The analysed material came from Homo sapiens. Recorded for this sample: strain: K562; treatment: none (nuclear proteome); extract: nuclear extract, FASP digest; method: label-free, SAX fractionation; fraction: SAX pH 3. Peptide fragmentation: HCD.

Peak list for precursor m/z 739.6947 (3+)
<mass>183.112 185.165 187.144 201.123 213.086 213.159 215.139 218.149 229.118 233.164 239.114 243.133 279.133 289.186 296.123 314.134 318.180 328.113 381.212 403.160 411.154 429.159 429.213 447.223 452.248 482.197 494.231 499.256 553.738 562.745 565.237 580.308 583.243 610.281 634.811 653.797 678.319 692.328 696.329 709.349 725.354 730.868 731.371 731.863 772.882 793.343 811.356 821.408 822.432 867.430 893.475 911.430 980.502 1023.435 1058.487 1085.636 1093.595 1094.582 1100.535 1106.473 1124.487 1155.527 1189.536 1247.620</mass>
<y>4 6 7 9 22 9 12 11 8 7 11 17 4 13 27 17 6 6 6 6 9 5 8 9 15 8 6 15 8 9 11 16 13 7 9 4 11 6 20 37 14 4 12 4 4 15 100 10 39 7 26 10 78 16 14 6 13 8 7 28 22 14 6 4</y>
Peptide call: HTGDATIDPDTISALEQYAAK 99%
Precursor mass error: +1.2 ppm | Matched intensity: 75% | From protein: Zinc finger protein 143 (ZNF143, P52747) | Measured neutral mass: 2216.062 Da
Assigned peaks: 811.356 [b8], 980.502 [y9], 822.432 [y7], 709.349 [y6], 1106.473 [b11-H2O], 296.123 [internal PDT-H2O], 893.475 [y8], 213.086 [internal DP], 1124.487 [b11], 696.329 [b7], 243.133 [internal LE], 314.134 [internal PDT], 1023.435 [b10], 580.308 [y5], 452.248 [y4], 793.343 [b8-H2O], 583.243 [b6], 289.186 [y3], 1093.595 [y10], 215.139 [internal TI], 239.114 [b2], 218.149 [y2], 565.237 [b6-H2O], 678.319 [b7-H2O], 201.123 [y2-NH3], 562.745 [b11++], 482.197 [b5], 229.118 [internal ID], 553.738 [b11-H2O++], 610.281 [b12-H2O++], 187.144 [internal TI-CO], 328.113 [internal DPD], 692.328 [y6-NH3], 429.159 [internal DPDT], 653.797 [b13-H2O++]